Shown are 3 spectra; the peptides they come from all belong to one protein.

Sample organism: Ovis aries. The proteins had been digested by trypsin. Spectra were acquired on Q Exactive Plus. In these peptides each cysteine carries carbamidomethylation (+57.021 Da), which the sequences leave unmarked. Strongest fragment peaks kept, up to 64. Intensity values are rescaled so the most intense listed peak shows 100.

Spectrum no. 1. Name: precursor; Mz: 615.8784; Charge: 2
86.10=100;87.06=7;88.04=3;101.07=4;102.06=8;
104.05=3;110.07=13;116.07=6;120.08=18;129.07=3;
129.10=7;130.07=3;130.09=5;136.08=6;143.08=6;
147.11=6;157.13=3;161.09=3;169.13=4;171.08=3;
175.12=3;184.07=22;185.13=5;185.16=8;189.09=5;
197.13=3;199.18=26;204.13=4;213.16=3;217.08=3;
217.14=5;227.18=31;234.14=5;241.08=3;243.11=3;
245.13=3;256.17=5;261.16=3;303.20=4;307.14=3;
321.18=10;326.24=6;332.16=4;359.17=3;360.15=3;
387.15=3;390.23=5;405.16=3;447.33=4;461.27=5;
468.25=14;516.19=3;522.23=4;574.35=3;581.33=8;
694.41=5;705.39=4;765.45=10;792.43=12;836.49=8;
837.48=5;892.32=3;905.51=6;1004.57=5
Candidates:
#1 LLVISMLASVGK	0.99
Interpreted peaks: 147.11: y1 | 204.13: y2 | 303.20: y3 | 390.23: y4 | 461.27: y5 | 574.35: y6 | 705.39: y7 | 792.43: y8 | 905.51: y9 | 1004.57: y10 | 227.18: b2 | 326.24: b3 | 129.10: y1-H2O | 130.09: y1-NH3 | 199.18: a2 | 157.13: internal LA-CO | 185.13: internal LA | 185.16: internal LV-CO | 213.16: internal LV | 217.14: internal ML-CO | 245.13: internal ML | 332.16: internal ISM | 86.10: L/I immonium | 104.05: M immonium
Probably mixed in: STDTEEDNIAALLFSSK [z=3] - 189.09: b2 | 234.14: y2 | 321.18: y3 | 405.16: b4 | 468.25: y4 | 581.33: y5 | 694.41: y6 | 765.45: y7 | 836.49: y8 | 892.32: b8

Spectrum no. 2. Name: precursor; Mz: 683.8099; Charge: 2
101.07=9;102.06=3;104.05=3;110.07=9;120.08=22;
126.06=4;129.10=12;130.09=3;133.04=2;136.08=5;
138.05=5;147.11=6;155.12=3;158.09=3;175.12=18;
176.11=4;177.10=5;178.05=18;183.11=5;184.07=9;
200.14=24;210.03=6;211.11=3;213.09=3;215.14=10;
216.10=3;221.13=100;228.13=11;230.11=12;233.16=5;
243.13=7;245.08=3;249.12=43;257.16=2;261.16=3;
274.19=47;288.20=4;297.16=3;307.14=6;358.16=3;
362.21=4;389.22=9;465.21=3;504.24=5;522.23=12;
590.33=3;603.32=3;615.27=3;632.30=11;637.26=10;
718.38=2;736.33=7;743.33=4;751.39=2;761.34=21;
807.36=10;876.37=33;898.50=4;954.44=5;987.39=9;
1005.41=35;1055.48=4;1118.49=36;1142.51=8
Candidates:
#1 TFLEDEQDDVR	0.99
Interpreted peaks: 175.12: y1 | 274.19: y2 | 389.22: y3 | 504.24: y4 | 632.30: y5 | 761.34: y6 | 876.37: y7 | 1005.41: y8 | 1118.49: y9 | 249.12: b2 | 362.21: b3 | 158.09: y1-NH3 | 257.16: y2-NH3 | 615.27: y5-NH3 | 743.33: y6-H2O | 987.39: y8-H2O | 221.13: a2 | 215.14: internal LE-CO | 233.16: internal FL-CO | 243.13: internal LE | 245.08: internal ED | 261.16: internal FL | 358.16: internal LED | 101.07: Q immonium | 102.06: E immonium | 120.08: F immonium

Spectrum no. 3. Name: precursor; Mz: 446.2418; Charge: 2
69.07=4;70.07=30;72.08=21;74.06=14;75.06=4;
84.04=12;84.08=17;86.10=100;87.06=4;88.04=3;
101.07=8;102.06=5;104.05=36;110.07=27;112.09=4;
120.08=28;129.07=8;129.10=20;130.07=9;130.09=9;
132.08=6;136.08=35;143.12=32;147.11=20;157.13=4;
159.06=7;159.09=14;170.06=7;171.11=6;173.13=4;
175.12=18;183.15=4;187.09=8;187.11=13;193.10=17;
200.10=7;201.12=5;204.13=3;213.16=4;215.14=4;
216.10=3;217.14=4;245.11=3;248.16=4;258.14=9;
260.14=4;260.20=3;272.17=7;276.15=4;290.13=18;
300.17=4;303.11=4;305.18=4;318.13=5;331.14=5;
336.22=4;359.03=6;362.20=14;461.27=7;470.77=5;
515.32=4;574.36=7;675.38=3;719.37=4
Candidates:
#1 MWLVSQK	0.98
Interpreted peaks: 147.11: y1 | 362.20: y3 | 461.27: y4 | 318.13: b2 | 129.10: y1-H2O | 130.09: y1-NH3 | 258.14: y2-NH3 | 290.13: a2 | 72.08: V immonium | 84.04: Q-NH3 immonium | 84.08: K-NH3 immonium | 86.10: L/I immonium | 101.07: Q immonium | 104.05: M immonium | 159.09: W immonium

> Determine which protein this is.
Maestro heat like repeat family member 2B (MROH2B, A0AC11B5U8).